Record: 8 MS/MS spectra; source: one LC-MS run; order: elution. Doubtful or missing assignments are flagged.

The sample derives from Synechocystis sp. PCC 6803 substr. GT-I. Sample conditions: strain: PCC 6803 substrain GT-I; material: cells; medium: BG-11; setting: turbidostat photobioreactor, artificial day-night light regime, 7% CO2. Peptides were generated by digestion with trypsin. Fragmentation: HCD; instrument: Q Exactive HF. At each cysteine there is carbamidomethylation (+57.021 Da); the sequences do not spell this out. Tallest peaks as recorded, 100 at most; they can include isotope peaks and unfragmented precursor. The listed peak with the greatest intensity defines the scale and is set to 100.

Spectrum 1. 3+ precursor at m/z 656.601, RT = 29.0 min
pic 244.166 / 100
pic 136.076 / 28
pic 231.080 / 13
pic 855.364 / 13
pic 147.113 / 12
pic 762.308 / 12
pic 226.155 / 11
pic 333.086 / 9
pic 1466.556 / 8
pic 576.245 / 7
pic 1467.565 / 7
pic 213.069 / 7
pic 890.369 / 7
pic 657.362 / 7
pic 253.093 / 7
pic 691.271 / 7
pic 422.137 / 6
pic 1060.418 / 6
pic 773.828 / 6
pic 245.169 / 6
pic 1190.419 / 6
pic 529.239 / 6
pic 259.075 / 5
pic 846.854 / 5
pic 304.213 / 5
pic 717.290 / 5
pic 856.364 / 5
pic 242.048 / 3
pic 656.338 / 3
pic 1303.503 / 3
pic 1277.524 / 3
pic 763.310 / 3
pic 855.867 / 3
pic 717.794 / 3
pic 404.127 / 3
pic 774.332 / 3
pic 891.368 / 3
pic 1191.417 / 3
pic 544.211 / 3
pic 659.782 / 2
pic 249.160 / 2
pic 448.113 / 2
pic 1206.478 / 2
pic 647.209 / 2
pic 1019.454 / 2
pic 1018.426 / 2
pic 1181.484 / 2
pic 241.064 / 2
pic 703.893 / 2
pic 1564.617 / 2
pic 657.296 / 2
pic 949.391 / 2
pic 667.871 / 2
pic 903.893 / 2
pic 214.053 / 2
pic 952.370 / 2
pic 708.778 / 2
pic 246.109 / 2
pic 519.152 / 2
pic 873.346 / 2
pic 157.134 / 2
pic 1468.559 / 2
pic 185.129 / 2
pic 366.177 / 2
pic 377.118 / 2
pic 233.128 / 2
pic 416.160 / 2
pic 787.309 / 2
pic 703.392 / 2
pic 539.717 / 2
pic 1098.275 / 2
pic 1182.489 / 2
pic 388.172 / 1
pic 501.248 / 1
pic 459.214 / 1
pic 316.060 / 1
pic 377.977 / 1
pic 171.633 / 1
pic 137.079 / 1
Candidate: no peptide assigned

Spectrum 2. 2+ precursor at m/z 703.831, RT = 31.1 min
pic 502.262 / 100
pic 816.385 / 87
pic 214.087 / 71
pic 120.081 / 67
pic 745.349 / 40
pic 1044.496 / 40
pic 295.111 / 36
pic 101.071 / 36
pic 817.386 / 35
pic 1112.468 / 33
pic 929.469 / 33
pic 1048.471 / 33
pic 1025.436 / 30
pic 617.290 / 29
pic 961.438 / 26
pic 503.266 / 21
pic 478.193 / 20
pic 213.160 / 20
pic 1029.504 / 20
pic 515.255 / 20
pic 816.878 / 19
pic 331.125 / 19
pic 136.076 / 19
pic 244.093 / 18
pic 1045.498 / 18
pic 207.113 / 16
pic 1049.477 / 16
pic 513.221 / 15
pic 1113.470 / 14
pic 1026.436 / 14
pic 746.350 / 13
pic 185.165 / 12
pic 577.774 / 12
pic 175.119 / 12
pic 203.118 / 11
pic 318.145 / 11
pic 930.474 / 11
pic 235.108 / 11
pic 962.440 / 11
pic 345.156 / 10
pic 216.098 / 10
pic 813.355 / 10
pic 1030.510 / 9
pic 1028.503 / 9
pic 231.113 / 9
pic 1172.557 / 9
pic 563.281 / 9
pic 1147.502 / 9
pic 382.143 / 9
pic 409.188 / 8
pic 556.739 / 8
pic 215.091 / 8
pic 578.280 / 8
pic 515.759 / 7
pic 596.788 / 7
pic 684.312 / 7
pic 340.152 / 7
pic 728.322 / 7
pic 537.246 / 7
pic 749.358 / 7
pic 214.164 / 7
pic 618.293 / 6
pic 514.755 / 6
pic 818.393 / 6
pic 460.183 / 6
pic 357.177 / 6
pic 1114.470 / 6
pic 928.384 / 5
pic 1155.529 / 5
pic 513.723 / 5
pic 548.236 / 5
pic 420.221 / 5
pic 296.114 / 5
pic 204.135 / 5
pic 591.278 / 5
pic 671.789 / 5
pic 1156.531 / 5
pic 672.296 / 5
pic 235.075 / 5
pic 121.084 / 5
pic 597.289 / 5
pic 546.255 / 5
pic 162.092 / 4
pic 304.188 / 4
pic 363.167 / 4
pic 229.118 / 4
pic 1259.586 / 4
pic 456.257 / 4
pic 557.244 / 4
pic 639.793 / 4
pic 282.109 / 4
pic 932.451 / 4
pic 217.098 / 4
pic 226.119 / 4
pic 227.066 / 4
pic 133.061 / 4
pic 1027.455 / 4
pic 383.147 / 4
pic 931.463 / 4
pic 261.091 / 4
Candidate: FSQDLAQDPT[+27.9949]TR
Reliability: 0.45
Competing matches: FSQDLAQDPTT[+27.9949]R (confidence 0.45)
Assigned peaks, assuming the first:
101.071 → imm(Q)
120.081 → imm(F)
121.084 → imm(F)+i
175.119 → y(1)
207.113 → a(2)
216.098 → int(SQ)
217.098 → b(2)-18
229.118 → int(DL)
235.108 → b(2)
244.093 → int(QD)
331.125 → int(SQD)
345.156 → b(3)-18
357.177 → int(QDL)
363.167 → b(3)
460.183 → b(4)-18
478.193 → b(4)
502.262 → y(4)
503.266 → y(4)+i
563.281 → a(5)
577.774 → y(10)-18^2
578.280 → y(10)-18^2+i
591.278 → b(5)
617.290 → y(5)
618.293 → y(5)+i
728.322 → y(6)-17
745.349 → y(6)
746.350 → y(6)+i
816.385 → y(7)
817.386 → y(7)+i
818.393 → y(7)+2i
929.469 → y(8)
930.474 → y(8)+i
1044.496 → y(9)
1045.498 → y(9)+i
1155.529 → y(10)-17
1156.531 → y(10)-17+i
1172.557 → y(10)
1259.586 → y(11)

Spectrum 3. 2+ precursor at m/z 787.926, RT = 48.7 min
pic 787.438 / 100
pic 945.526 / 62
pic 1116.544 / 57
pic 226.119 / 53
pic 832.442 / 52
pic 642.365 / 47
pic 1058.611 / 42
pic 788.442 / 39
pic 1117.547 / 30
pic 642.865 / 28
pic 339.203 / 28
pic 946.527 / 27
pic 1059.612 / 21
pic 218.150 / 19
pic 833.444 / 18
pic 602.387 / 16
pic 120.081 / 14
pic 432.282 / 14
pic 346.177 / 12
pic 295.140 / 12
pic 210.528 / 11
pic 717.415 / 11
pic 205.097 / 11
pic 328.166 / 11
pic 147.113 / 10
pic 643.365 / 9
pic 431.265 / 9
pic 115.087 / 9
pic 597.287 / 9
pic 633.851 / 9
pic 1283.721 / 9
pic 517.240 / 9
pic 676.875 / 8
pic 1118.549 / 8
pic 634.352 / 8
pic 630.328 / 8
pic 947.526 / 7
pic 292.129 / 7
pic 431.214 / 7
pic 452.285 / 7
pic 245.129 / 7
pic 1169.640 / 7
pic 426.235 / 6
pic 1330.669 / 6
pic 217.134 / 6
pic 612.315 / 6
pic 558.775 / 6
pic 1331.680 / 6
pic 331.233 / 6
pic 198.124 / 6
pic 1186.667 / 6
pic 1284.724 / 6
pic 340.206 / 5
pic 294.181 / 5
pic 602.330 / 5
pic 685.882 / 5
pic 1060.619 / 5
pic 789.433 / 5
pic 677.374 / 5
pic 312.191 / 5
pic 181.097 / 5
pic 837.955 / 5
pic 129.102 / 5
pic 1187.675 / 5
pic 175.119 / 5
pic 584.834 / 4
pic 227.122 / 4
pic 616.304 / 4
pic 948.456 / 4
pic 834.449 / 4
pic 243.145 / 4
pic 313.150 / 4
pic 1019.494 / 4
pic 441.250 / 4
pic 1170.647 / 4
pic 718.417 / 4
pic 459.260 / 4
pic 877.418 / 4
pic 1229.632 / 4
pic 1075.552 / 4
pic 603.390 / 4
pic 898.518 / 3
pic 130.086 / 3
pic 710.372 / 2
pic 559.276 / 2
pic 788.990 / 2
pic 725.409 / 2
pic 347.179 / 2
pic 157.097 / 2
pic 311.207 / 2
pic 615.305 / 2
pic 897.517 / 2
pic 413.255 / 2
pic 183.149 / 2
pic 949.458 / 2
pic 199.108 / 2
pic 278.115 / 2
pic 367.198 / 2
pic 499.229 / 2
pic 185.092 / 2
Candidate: FGSPQIIN[+0.9840]DGITIAK
Reliability: 0.99
Bond coverage: 12 of 14; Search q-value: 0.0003
Assigned peaks:
120.081 → imm(F)
129.102 → y(1)-18
130.086 → y(1)-17
147.113 → y(1)
157.097 → int(SP-28)
185.092 → int(SP)
198.124 → int(PQ-28)
205.097 → b(2)
218.150 → y(2)
226.119 → int(PQ)
227.122 → int(PQ)+i
292.129 → b(3)
295.140 → int(SPQ-18)
313.150 → int(SPQ)
331.233 → y(3)
339.203 → int(PQI)
340.206 → int(PQI)+i
426.235 → int(SPQI)
432.282 → y(4)
452.285 → int(PQII)
499.229 → b(5)-18
517.240 → b(5)
584.834 → y(11)-18^2
602.330 → a(6)
602.387 → y(6)
603.390 → y(6)+i
612.315 → b(6)-18
630.328 → b(6)
633.851 → y(12)-17^2
634.352 → y(12)-17^2+i
642.365 → y(12)^2
642.865 → y(12)^2+i
643.365 → y(12)^2+2i
676.875 → y(13)-18^2
677.374 → y(13)-18^2+i
685.882 → y(13)^2
717.415 → y(7)
718.417 → y(7)+i
832.442 → y(8)
833.444 → y(8)+i
834.449 → y(8)+2i
945.526 → y(9)
946.527 → y(9)+i
947.526 → y(9)+2i
1058.611 → y(10)
1059.612 → y(10)+i
1060.619 → y(10)+2i
1169.640 → y(11)-17
1170.647 → y(11)-17+i
1186.667 → y(11)
1187.675 → y(11)+i
1283.721 → y(12)
1284.724 → y(12)+i

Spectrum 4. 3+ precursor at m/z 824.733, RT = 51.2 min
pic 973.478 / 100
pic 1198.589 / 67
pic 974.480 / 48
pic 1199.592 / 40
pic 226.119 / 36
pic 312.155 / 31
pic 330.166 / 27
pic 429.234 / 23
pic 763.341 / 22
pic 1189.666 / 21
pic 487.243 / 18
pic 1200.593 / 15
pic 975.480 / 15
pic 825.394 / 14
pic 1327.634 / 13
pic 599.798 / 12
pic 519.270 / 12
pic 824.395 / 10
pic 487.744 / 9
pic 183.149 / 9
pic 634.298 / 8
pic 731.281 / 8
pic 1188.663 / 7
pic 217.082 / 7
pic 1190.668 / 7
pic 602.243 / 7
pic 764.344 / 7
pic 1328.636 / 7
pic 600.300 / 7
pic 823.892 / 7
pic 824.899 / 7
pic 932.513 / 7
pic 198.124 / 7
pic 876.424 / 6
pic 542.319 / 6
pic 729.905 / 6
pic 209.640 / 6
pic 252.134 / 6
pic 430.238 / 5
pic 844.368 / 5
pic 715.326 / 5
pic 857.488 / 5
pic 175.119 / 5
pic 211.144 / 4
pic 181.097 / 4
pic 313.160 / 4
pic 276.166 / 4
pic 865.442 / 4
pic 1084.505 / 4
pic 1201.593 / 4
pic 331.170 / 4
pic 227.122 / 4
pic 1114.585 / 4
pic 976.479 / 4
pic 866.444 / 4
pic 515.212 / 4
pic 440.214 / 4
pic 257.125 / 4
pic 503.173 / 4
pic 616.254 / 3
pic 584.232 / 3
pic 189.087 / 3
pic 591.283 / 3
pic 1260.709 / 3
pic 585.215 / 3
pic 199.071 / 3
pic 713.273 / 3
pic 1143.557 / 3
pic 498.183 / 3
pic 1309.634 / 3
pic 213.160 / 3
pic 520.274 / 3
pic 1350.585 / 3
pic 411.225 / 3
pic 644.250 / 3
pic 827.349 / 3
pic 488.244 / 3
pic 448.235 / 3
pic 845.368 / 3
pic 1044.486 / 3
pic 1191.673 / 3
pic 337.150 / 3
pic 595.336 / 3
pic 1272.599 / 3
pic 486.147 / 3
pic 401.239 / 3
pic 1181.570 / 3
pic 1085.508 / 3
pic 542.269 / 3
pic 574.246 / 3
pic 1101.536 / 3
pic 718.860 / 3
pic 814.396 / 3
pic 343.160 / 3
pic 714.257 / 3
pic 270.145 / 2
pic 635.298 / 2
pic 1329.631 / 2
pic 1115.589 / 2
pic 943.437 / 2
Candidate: DTIVLSN[+0.9840]GENVEPQPIEDACLR picked at isotope +2
Reliability: 0.80
Competing matches: DTIVLSNGEN[+0.9840]VEPQPIEDACLR picked at isotope +2 (confidence 0.10)
Assigned peaks, assuming the first:
175.119 → y(1)
183.149 → int(PI-28)
189.087 → a(2)
198.124 → int(PQ-28)
199.071 → b(2)-18
211.144 → int(PI)
213.160 → int(IV)
217.082 → b(2)
226.119 → int(PQ)
227.122 → int(PQ)+i
312.155 → b(3)-18
313.160 → b(3)-18+i
330.166 → b(3)
331.170 → b(3)+i
343.160 → int(ENV)
401.239 → a(4)
411.225 → b(4)-18
429.234 → b(4)
430.238 → b(4)+i
440.214 → int(NVEP)
448.235 → y(3)
487.243 → y(8)^2
487.744 → y(8)^2+i
488.244 → y(8)^2+2i
519.270 → y(4)
520.274 → y(4)+i
542.269 → y(9)-18^2
542.319 → b(5)
591.283 → y(10)-17^2
599.798 → y(10)^2
600.300 → y(10)^2+i
634.298 → y(5)
635.298 → y(5)+i
763.341 → y(6)
764.344 → y(6)+i
876.424 → y(7)
973.478 → y(8)
974.480 → y(8)+i
975.480 → y(8)+2i
976.479 → y(8)+3i
1044.486 → b(10)
1084.505 → y(9)-17
1085.508 → y(9)-17+i
1101.536 → y(9)
1143.557 → b(11)
1181.570 → y(10)-17
1198.589 → y(10)
1199.592 → y(10)+i
1200.593 → y(10)+2i
1201.593 → y(10)+3i
1272.599 → b(12)
1327.634 → y(11)
1328.636 → y(11)+i
1329.631 → y(11)+2i

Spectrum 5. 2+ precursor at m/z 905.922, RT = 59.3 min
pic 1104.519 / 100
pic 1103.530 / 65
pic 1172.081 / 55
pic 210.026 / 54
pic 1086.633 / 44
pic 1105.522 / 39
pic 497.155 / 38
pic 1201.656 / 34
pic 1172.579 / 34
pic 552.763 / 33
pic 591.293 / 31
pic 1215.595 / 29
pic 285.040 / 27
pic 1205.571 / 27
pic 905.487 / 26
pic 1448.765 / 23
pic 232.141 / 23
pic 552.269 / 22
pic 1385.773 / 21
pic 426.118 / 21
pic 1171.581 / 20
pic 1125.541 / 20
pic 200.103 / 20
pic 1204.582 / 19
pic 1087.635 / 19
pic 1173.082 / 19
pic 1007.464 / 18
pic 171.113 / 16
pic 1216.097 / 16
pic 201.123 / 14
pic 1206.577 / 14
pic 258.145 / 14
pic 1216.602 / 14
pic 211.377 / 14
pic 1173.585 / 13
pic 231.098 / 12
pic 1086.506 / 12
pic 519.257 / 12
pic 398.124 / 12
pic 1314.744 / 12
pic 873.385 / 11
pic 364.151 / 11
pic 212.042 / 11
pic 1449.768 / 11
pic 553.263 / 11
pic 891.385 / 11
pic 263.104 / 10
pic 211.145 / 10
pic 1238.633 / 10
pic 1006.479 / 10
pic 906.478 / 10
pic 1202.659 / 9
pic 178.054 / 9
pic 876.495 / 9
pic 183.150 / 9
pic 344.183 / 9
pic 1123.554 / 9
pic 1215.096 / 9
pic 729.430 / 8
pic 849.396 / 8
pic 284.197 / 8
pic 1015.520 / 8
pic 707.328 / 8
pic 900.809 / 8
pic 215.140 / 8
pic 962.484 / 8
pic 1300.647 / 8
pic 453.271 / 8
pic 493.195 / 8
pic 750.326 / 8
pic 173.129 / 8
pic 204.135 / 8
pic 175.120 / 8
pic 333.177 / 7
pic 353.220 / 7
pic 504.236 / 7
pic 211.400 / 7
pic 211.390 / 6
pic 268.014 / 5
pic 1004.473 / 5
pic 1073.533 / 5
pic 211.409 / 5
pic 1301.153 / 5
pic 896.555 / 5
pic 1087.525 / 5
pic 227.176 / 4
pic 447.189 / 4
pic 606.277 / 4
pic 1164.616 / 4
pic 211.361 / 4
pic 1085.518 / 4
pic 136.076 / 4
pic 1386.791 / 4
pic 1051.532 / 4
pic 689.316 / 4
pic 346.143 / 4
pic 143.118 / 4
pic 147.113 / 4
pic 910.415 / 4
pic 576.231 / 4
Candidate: FDTELTPPGFN[+0.9840]LMDGR
Reliability: 0.99
Bond coverage: 10 of 15; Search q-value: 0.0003
Assigned peaks:
175.120 → y(1)
232.141 → y(2)
263.104 → b(2)
344.183 → int(TEL)
346.143 → b(3)-18
364.151 → b(3)
493.195 → b(4)
504.236 → y(9)^2
552.763 → y(10)^2
553.263 → y(10)^2+i
591.293 → y(5)
606.277 → b(5)
689.316 → b(6)-18
707.328 → b(6)
910.415 → y(8)
1007.464 → y(9)
1086.506 → y(10)-18
1104.519 → y(10)
1105.522 → y(10)+i
1205.571 → y(11)
1206.577 → y(11)+i
1300.647 → y(12)-18

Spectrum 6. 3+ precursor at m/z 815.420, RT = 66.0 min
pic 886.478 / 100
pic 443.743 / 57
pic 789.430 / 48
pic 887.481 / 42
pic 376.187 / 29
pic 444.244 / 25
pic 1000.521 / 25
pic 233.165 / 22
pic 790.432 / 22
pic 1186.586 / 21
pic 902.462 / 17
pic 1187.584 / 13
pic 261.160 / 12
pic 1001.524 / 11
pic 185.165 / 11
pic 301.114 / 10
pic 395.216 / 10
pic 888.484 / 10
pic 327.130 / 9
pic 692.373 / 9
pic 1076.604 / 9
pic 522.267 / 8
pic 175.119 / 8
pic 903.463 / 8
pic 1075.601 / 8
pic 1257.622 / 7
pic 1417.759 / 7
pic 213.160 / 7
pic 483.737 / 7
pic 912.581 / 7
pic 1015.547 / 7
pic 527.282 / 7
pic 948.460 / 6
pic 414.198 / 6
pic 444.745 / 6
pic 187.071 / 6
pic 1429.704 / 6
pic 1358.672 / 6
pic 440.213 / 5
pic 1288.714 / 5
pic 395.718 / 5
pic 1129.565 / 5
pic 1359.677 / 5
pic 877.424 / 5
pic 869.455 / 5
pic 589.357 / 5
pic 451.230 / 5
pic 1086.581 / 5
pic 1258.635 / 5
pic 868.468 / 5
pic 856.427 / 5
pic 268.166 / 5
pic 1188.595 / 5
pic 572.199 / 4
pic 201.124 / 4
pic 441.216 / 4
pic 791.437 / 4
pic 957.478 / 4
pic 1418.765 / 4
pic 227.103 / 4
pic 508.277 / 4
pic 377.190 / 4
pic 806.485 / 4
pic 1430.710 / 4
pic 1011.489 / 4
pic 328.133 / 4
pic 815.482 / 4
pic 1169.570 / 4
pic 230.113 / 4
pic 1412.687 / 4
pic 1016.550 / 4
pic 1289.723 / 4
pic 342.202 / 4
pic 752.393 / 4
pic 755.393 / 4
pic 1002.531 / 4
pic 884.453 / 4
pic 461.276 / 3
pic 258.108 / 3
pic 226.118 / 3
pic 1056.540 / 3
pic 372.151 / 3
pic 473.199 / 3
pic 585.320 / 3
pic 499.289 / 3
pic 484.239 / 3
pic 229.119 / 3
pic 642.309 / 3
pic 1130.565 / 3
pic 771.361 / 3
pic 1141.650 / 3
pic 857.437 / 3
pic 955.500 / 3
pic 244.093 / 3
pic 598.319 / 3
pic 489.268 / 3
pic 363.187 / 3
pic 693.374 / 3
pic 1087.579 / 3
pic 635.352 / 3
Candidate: FLDLN[+0.9840]GQLLATAGENPPGLAFER
Reliability: 0.95
Bond coverage: 17 of 22; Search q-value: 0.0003
Assigned peaks:
175.119 → y(1)
187.071 → int(GE)
201.124 → int(LD-28)
226.118 → y(3)^2
229.119 → int(LD)
230.113 → int(TAG)
233.165 → a(2)
244.093 → int(EN)
258.108 → int(AGE)
261.160 → b(2)
268.166 → int(PGL)
301.114 → int(N[+0.9840]GQ)
342.202 → int(LDL)
372.151 → int(AGEN)
376.187 → b(3)
377.190 → b(3)+i
395.216 → y(7)^2
395.718 → y(7)^2+i
414.198 → int(LN[+0.9840]GQ)
443.743 → y(8)^2
444.244 → y(8)^2+i
444.745 → y(8)^2+2i
451.230 → y(3)
461.276 → a(4)
489.268 → b(4)
522.267 → y(4)
635.352 → y(5)
692.373 → y(6)
693.374 → y(6)+i
771.361 → b(7)-18
789.430 → y(7)
790.432 → y(7)+i
791.437 → y(7)+2i
868.468 → y(8)-18
869.455 → y(8)-17
884.453 → b(8)-18
886.478 → y(8)
887.481 → y(8)+i
888.484 → y(8)+2i
902.462 → b(8)
903.463 → b(8)+i
1000.521 → y(9)
1001.524 → y(9)+i
1002.531 → y(9)+2i
1015.547 → b(9)
1016.550 → b(9)+i
1086.581 → b(10)
1087.579 → b(10)+i
1129.565 → y(10)
1130.565 → y(10)+i
1186.586 → y(11)
1187.584 → y(11)+i
1188.595 → y(11)+2i
1257.622 → y(12)
1258.635 → y(12)+i
1358.672 → y(13)
1359.677 → y(13)+i
1412.687 → y(14)-17
1429.704 → y(14)
1430.710 → y(14)+i

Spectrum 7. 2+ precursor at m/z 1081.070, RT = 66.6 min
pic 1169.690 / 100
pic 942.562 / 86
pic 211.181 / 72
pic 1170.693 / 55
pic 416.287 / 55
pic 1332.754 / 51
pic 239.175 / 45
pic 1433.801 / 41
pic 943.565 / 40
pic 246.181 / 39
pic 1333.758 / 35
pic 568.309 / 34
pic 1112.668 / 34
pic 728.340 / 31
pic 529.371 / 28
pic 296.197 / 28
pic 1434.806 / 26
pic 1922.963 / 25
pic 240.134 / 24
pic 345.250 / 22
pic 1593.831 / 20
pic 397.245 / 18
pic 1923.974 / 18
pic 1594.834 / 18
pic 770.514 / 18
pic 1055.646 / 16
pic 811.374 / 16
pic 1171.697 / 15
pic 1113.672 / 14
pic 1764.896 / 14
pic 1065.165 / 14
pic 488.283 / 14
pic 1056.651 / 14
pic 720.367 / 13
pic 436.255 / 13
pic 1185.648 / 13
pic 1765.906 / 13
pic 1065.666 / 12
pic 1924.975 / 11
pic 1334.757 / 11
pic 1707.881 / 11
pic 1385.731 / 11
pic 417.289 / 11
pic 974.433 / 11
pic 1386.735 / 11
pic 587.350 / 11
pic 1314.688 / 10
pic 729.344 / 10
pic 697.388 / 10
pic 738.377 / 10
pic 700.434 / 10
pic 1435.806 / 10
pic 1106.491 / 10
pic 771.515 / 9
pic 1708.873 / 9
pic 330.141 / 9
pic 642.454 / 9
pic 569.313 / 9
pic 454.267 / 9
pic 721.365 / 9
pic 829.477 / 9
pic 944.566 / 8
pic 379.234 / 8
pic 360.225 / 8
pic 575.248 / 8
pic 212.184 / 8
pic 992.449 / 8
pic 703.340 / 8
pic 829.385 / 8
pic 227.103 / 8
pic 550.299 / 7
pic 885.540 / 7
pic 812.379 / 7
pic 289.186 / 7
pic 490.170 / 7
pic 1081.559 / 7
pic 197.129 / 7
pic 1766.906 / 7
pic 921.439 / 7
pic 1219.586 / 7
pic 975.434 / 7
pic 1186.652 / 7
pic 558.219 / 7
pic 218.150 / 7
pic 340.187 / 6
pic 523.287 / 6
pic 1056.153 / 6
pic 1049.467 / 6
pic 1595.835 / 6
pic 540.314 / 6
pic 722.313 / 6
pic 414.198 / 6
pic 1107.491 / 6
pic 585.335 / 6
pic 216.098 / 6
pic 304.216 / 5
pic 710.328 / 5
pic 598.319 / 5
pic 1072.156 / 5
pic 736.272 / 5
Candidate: [+26.0157]-VLGTGNCTYGGIGDQIIAVVK
Reliability: 0.55
Assigned peaks:
211.181 → a(2)
212.184 → a(2)+i
216.098 → int(GTG)
239.175 → b(2)
246.181 → y(2)
296.197 → b(3)
330.141 → int(GTGN)
345.250 → y(3)
379.234 → b(4)-18
397.245 → b(4)
414.198 → int(IGDQ)
416.287 → y(4)
417.289 → y(4)+i
436.255 → b(5)-18
454.267 → b(5)
529.371 → y(5)
540.314 → a(6)
550.299 → b(6)-18
568.309 → b(6)
569.313 → b(6)+i
642.454 → y(6)
710.328 → b(7)-18
728.340 → b(7)
729.344 → b(7)+i
770.514 → y(7)
771.515 → y(7)+i
811.374 → b(8)-18
812.379 → b(8)-18+i
829.385 → b(8)
885.540 → y(8)
942.562 → y(9)
943.565 → y(9)+i
944.566 → y(9)+2i
974.433 → b(9)-18
975.434 → b(9)-18+i
992.449 → b(9)
1049.467 → b(10)
1055.646 → y(10)
1056.651 → y(10)+i
1106.491 → b(11)
1107.491 → b(11)+i
1112.668 → y(11)
1113.672 → y(11)+i
1169.690 → y(12)
1170.693 → y(12)+i
1171.697 → y(12)+2i
1219.586 → b(12)
1332.754 → y(13)
1333.758 → y(13)+i
1334.757 → y(13)+2i
1433.801 → y(14)
1434.806 → y(14)+i
1435.806 → y(14)+2i
1593.831 → y(15)
1594.834 → y(15)+i
1595.835 → y(15)+2i
1707.881 → y(16)
1708.873 → y(16)+i
1764.896 → y(17)
1765.906 → y(17)+i
1766.906 → y(17)+2i
1922.963 → y(19)
1923.974 → y(19)+i
1924.975 → y(19)+2i

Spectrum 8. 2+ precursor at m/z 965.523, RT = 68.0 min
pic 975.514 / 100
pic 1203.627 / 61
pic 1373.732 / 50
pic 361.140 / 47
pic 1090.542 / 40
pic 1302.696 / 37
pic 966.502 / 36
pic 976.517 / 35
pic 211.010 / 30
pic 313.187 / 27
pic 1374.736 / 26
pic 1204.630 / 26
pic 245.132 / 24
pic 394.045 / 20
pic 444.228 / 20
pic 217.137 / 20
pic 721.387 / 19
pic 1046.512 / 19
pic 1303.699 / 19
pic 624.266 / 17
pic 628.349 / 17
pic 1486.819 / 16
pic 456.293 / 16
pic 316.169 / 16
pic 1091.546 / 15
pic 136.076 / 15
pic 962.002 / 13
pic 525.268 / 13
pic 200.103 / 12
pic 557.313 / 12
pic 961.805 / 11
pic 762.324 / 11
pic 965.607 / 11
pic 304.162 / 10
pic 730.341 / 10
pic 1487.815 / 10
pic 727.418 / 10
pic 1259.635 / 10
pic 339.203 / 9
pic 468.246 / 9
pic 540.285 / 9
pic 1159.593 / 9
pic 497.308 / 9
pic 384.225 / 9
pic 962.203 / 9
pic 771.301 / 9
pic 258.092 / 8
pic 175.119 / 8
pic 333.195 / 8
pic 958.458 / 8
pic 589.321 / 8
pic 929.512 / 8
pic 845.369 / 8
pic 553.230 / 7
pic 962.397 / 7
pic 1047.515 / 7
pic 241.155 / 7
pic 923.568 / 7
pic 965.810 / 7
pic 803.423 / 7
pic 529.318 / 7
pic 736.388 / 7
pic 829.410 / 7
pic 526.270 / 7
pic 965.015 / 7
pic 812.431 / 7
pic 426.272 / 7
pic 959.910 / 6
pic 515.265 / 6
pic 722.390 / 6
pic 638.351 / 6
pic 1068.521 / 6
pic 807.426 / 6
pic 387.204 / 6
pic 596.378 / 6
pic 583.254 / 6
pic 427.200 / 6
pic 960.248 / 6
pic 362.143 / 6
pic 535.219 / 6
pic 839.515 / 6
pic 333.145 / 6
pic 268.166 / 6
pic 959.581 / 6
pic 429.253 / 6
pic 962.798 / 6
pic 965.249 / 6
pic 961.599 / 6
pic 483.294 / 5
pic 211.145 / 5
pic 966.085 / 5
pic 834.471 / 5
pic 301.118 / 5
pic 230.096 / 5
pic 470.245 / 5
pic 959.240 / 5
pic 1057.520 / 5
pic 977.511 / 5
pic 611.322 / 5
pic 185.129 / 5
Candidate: MLAQLAVLDPAAFS[+27.9949]EVVK
Reliability: 0.85
Bond coverage: 11 of 17; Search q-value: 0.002
Assigned peaks:
185.129 → int(LA)
200.103 → int(AQ)
217.137 → a(2)
245.132 → b(2)
313.187 → int(LAQ)
316.169 → b(3)
384.225 → int(AQLA)
387.204 → int(PAAF)
426.272 → int(LAQL)
427.200 → b(4)-17
444.228 → b(4)
529.318 → a(5)
540.285 → b(5)-17
557.313 → b(5)
589.321 → y(5)
611.322 → b(6)-17
628.349 → b(6)
727.418 → b(7)
736.388 → y(6)
807.426 → y(7)
975.514 → y(9)
976.517 → y(9)+i
1090.542 → y(10)
1091.546 → y(10)+i
1203.627 → y(11)
1204.630 → y(11)+i
1302.696 → y(12)
1303.699 → y(12)+i
1373.732 → y(13)
1374.736 → y(13)+i
1486.819 → y(14)
1487.815 → y(14)+i